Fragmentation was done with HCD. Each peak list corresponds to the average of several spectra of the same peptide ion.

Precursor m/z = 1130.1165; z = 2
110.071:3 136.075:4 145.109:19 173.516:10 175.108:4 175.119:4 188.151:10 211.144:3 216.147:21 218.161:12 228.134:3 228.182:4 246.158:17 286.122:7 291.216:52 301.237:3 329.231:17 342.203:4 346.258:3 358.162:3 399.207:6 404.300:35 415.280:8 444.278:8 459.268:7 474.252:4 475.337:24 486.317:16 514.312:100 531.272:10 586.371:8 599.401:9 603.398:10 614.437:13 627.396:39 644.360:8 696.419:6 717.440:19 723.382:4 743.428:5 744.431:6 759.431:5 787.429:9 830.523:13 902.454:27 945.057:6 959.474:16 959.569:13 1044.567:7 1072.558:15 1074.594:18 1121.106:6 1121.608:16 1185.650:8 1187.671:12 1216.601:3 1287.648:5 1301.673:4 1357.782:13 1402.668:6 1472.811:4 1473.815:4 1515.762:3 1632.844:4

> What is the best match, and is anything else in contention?
#1 (itraq4)-ALNALC(cam)DGLIDELNQALK(itraq4) [very strong]

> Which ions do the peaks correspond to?
cleaved tag (145.109), a1 (188.151), b1 (216.147), internal-LN (228.134), y1 (291.216), a2 (301.237), b2 (329.231), internal-LID (342.203), internal-IDE (358.162), y2 (404.300), a3 (415.280), y3 (475.337), a4 (486.317), b4 (514.312), y4-NH3 (586.371), a5 (599.401), y4 (603.398), b5 (627.396), y5 (717.440), a6 (759.431), b6 (787.429), y6 (830.523), b7 (902.454), b8 (959.474), y7 (959.569), a9 (1044.567), b9 (1072.558), y8 (1074.594), parent-H2O++ (1121.106), parent-NH3++ (1121.608), b10 (1185.650), y9 (1187.671), y11 (1357.782), y12 (1472.811), y12 isotope (1473.815), y13 (1632.844)

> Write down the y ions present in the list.
y1, y2, y3, y4, y5, y6, y7, y8, y9, y11, y12 and y13.

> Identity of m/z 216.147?
The peak at m/z 216.147 is b1: the first residue (A), charge 1+.

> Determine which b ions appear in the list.
b1, b2, b4, b5, b6, b7, b8, b9 and b10.